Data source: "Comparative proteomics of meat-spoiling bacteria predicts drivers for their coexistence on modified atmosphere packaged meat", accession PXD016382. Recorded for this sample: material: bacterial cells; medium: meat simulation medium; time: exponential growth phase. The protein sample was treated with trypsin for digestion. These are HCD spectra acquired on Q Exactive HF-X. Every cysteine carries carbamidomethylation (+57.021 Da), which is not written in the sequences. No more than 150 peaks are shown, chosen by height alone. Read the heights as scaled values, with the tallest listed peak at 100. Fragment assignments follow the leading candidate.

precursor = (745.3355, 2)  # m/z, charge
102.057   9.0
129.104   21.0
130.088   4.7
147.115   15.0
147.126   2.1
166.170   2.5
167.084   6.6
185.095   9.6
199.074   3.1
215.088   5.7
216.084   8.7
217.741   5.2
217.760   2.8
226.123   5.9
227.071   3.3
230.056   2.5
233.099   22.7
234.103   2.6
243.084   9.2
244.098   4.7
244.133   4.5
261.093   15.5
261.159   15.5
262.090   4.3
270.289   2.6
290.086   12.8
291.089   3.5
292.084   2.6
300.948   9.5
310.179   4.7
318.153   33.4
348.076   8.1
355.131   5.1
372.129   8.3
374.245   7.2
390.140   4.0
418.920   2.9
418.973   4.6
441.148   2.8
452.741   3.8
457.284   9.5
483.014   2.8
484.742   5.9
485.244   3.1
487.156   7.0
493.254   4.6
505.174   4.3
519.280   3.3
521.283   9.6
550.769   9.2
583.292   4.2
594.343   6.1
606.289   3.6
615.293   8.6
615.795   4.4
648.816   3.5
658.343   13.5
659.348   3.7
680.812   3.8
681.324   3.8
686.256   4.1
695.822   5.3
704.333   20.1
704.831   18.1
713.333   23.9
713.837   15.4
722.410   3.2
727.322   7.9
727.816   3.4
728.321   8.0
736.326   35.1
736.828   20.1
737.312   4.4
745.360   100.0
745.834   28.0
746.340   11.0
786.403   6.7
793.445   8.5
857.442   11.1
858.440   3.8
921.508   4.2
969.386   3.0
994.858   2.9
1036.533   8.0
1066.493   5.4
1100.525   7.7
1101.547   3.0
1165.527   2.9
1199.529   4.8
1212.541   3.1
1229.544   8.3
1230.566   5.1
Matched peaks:
mz,ion
147.115,y1
261.159,y2
374.245,y3
521.283,y4
658.343,y5
786.403,y6
857.442,y7
493.254,y8^2
1100.525,y9
550.769,y9^2
615.293,y10^2
680.812,y11^2
261.093,b2
390.140,b3
969.386,b8
129.104,y1-H2O
130.088,y1-NH3
244.133,y2-NH3
457.284,y4-CH4SO
594.343,y5-CH4SO
793.445,y7-CH4SO
921.508,y8-CH4SO
484.742,y8-NH3^2
1036.533,y9-CH4SO
1212.541,y10-NH3
583.292,y10-CH4SO^2
606.289,y10-H2O^2
648.816,y11-CH4SO^2
243.084,b2-H2O
372.129,b3-H2O
487.156,b4-H2O
686.256,b6-H2O
102.057,a1
233.099,a2
713.333,parent-CH4SO^2
736.326,parent-H2O^2
244.098,int DQ
234.103,a2 isotope
485.244,y8-NH3^2 isotope
615.795,y10^2 isotope
659.348,y5 isotope
713.837,parent-CH4SO^2 isotope
736.828,parent-H2O^2 isotope
858.440,y7 isotope
Peptide: EMEDQAQHM[Oxidation]LNK, confident, 99%
PTMs: oxidation on M9; Elemental formula: C59H96N18O23S2; Precursor mass error: +15.3 ppm; Bonds covered: 11 of 11; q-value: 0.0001; Protein: Aspartate-semialdehyde dehydrogenase (asd, A0AAW8R7L7); Residues: 168-179; Measured neutral mass: 1488.656 Da; Residues the ladder does not order: none